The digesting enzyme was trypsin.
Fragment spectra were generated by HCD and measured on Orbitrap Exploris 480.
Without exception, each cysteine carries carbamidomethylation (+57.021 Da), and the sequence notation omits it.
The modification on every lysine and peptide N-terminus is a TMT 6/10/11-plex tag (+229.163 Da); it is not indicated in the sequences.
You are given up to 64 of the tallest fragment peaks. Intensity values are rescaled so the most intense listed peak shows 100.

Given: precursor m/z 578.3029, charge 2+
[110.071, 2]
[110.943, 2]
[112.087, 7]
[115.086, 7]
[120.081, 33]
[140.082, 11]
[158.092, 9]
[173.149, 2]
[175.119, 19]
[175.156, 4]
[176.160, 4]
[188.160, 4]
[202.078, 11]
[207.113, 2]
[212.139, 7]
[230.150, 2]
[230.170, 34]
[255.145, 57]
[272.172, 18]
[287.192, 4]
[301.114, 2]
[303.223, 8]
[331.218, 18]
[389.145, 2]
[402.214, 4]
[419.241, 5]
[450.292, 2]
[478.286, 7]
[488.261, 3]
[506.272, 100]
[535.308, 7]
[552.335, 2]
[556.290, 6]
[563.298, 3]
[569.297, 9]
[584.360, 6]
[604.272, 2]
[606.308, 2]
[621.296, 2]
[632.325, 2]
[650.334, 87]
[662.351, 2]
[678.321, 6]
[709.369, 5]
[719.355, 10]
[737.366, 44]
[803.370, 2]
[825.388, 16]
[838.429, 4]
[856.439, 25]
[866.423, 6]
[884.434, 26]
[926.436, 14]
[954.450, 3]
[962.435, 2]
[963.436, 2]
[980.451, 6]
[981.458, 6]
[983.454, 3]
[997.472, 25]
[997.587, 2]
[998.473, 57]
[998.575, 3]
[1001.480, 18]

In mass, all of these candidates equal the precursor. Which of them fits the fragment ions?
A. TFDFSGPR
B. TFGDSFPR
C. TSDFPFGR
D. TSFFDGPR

B fits best. b and y ions that find a matching peak: 8 for A, 13 for B, 3 for C and 5 for D.

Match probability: 0.99
Ions assigned: 506.272 -> y4 | 650.334 -> b4 | 255.145 -> y2-NH3 | 737.366 -> b5 | 230.170 -> tag ion | 120.081 -> imm(F) | 884.434 -> b6 | 856.439 -> a6 | 175.119 -> y1 | 272.172 -> y2 | 331.218 -> b1 | 825.388 -> y7 | 719.355 -> b5-H2O | 158.092 -> y1-NH3 | 569.297 -> parent-H2O++ | 303.223 -> a1 | 478.286 -> b2 | 112.087 -> imm(R-NH3) | 535.308 -> b3 | 678.321 -> y6 | 866.423 -> b6-H2O | 709.369 -> a5 | 419.241 -> y3 | 402.214 -> y3-NH3 | 488.261 -> y4-H2O | 450.292 -> a2 | 621.296 -> y5 | 604.272 -> y5-NH3 | 632.325 -> b4-H2O